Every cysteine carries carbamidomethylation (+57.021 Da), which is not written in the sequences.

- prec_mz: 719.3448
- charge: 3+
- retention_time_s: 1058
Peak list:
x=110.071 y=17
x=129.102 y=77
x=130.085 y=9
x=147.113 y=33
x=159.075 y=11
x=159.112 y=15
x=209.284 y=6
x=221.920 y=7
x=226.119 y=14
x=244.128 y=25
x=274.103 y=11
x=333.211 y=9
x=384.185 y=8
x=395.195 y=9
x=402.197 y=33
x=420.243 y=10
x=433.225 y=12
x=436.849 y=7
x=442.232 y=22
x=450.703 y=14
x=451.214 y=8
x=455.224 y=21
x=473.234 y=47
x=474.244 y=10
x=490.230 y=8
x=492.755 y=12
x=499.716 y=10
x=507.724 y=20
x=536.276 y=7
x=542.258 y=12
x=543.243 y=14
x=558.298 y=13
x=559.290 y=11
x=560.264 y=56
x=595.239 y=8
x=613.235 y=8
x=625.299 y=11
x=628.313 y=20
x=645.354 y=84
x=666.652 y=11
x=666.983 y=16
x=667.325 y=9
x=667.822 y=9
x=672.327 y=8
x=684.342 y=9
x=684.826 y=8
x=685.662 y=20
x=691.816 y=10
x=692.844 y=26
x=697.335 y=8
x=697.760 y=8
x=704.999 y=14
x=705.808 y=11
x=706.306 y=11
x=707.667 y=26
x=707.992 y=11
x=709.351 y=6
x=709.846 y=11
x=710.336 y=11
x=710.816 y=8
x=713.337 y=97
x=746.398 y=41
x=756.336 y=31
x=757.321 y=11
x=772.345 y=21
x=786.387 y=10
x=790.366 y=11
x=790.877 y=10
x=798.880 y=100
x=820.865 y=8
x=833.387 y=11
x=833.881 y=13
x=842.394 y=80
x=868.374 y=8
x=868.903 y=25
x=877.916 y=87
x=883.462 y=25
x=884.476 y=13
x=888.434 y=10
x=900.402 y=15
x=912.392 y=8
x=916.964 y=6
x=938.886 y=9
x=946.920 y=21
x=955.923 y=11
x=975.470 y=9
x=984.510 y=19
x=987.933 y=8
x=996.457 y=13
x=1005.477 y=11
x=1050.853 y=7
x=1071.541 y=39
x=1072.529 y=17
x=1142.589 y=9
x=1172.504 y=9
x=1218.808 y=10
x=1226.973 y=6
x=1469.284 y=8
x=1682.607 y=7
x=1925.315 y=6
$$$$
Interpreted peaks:
y1 147.11
y3 333.21
y4 420.24
y6 645.35
y7 746.40
y8 883.46
y8++ 442.23
y9 984.51
y9++ 492.76
y10 1071.54
y10++ 536.28
y11 1142.59
y13++ 692.84
y15++ 798.88
y16++ 842.39
y17++ 877.92
y18+++ 628.31
y19+++ 666.65
y20+++ 685.66
b2 159.08
b3 274.10
b4 402.20
b5 473.23
b6 560.26
b8 772.35
b9 900.40
b9++ 450.70
b10++ 507.72
b11++ 543.24
b12 1172.50
b14++ 705.81
b15++ 756.34
b17++ 868.90
b19++ 955.92
y1-H2O 129.10
y1-NH3 130.09
y8-H2O++ 433.23
y15-NH3++ 790.37
y16-H2O++ 833.39
y16-NH3++ 833.88
b4-H2O 384.19
b5-H2O 455.22
b6-H2O 542.26
b19-H2O++ 946.92
prec-H2O+++ 713.34
int(PQ) 226.12
int(DK) 244.13
immonium H 110.07
y19+++ iso1 666.98
b14++ iso1 706.31
Top candidate: TGDKASPDQNASTHTPQSSVK (confidence 0.99)
Molecular formula: C87H142N28O36 | Precursor mass error: -0.7 ppm | Intensity explained: 74% | Bond coverage: 18 of 20 | Protein match: Clathrin interactor 1 (CLINT1, Q14677) | Species: Homo sapiens | Measured neutral mass: 2155.013 Da | Residues the ladder does not order: P7-D8, P16-Q17

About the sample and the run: The sample comes from Homo sapiens. Precursor fragmentation: HCD.